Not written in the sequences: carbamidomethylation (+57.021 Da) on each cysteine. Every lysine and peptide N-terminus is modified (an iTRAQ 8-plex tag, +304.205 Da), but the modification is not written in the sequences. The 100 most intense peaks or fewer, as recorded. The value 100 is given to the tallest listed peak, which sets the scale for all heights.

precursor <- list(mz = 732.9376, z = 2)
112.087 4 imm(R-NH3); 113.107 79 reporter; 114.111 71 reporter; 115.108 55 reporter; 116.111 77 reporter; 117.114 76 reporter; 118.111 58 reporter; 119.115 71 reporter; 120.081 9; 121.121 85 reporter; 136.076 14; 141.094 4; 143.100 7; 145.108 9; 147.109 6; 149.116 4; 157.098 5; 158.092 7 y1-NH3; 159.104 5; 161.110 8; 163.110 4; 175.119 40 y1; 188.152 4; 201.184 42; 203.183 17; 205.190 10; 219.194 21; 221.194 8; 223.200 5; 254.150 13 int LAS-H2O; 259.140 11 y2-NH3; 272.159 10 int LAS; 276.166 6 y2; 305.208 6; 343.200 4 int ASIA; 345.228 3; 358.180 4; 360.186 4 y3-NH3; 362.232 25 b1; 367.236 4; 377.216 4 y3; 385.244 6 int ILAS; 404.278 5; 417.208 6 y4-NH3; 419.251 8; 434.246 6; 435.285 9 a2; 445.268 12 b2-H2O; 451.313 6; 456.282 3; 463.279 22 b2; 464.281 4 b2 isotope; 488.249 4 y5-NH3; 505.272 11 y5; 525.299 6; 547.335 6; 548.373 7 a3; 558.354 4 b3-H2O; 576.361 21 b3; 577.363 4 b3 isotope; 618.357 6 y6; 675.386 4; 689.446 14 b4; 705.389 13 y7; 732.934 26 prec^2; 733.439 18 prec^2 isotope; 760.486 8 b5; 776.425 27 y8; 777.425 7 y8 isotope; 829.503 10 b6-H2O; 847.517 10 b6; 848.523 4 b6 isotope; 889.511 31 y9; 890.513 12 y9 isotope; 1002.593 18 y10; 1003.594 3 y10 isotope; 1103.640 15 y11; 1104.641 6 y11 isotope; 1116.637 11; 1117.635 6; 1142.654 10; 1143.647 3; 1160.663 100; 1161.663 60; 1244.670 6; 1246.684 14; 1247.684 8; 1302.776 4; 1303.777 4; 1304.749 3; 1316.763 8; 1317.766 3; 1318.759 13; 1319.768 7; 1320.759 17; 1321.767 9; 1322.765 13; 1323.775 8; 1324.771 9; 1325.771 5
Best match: GTILASIAGTTR (0.99)
Elemental formula: C56[13C]7H113N18[15N]O20 | Calculated monoisotopic mass: 1463.8614 Da | Mass error: -0.5 ppm | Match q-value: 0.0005 | Protein match: Uncharacterized protein (PTTT1_LOCUS26504, A0A8J9X349) | Taxon: Phaeodactylum tricornutum | Precursor neutral mass: 1463.861 Da

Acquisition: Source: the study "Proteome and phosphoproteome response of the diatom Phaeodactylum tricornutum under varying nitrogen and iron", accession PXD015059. The origin of the sample is Phaeodactylum tricornutum. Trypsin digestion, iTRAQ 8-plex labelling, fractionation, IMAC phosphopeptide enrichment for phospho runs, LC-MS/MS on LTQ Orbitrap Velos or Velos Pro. Sample details: material: cells. Cleavage enzyme: trypsin. Spectra from LTQ Orbitrap Velos.